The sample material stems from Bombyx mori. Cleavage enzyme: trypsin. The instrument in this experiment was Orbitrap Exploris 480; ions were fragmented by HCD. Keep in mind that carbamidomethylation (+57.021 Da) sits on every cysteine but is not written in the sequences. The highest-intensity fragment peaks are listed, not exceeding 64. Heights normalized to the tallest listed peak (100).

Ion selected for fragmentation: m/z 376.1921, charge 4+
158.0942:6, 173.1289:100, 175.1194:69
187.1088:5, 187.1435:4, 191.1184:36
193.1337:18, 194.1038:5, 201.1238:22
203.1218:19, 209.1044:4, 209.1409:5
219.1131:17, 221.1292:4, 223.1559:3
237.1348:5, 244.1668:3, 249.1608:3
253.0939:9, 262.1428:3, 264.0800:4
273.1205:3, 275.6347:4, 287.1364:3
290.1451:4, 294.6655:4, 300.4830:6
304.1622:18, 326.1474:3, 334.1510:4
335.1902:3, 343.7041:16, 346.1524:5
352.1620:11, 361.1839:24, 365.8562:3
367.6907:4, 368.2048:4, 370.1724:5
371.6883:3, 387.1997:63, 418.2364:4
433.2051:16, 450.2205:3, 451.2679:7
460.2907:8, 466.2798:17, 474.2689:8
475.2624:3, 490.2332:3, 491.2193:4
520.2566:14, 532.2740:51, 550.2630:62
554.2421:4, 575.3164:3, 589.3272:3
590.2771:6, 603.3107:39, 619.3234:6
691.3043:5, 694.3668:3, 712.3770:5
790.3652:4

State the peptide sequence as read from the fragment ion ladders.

The neutral mass of the precursor (m/z 376.1921, 4+) is 1500.739 Da.

y fragments, read from the C-terminus, starting with one water and one proton (19.018):
y1 175.1194: +156.1016 = R
y2 304.1622: +129.0428 = E
y3 361.1839: +57.0217 = G
y4 474.2689: +113.0850 = L/I
y5 575.3164: +101.0475 = T
y6 712.3770: +137.0606 = H
What is left from the last y ion to MH+: 789.37 = residues not identified by this step

With a proton (1.007) as the starting point, the b ladder from the N-terminus reads:
b2 253.0939: +252.0866 = tentatively D + H, order unknown
b3 352.1620: +99.0681 = V
b5 554.2421: +202.0801 = tentatively A + M, or T + T, order unknown
b6 691.3043: +137.0622 = H
b7 790.3652: +99.0609 = V

These singly charged ions give only part of the sequence: {252.0866}V{202.0801}HVHTLGER. Each L may be isoleucine.

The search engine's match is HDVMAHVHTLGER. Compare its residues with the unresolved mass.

252.0866 Da is HD, whose residues add up to 252.086.
202.0801 Da is MA, whose residues add up to 202.078.
The peptide's calculated mass is 1500.726 Da.

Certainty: 0.90
Peak annotations: 175.1194 y_1; 304.1622 y_2; 361.1839 y_3; 474.2689 y_4; 575.3164 y_5; 712.3770 y_6; 253.0939 b_2; 352.1620 b_3; 554.2421 b_5; 691.3043 b_6; 346.1524 b_6++; 790.3652 b_7; 158.0942 y_1-NH3; 287.1364 y_2-NH3; 694.3668 y_6-H2O; 334.1510 b_3-H2O; 371.6883 precursor-H2O++++; 451.2679 int VHTL